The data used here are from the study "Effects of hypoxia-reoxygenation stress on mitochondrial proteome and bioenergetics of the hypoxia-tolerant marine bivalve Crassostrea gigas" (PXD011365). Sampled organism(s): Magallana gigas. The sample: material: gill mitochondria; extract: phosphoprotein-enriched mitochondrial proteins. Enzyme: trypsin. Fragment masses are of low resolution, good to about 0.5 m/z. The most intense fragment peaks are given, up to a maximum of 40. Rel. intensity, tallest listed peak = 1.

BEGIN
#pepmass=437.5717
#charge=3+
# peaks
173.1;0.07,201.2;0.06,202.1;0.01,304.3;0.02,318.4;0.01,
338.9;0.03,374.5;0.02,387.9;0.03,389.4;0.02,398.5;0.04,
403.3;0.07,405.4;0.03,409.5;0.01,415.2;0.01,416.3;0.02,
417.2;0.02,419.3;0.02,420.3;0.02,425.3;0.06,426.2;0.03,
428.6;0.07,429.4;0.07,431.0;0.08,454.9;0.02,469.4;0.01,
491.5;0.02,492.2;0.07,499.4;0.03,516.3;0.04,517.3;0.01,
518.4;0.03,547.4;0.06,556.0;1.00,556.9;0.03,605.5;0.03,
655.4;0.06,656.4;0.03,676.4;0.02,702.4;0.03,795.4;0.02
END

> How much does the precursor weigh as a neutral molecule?
Evaluating 3 × (m/z − 1.00728) gives 1309.693 Da.

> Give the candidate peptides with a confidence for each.
* TVLHIAC[+57.0215]INNR [99%]

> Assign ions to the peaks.
y9^2+ (556.0) | y7^2+ (431.0) | a2 (173.1) | y3 (403.3) | b2 (201.2) | y4 (516.3) | y10^2+ (605.5) | y5^2+ (338.9) | b8^2+ (454.9) | b7 (795.4) | y5 (676.4) | y4 13C (517.3)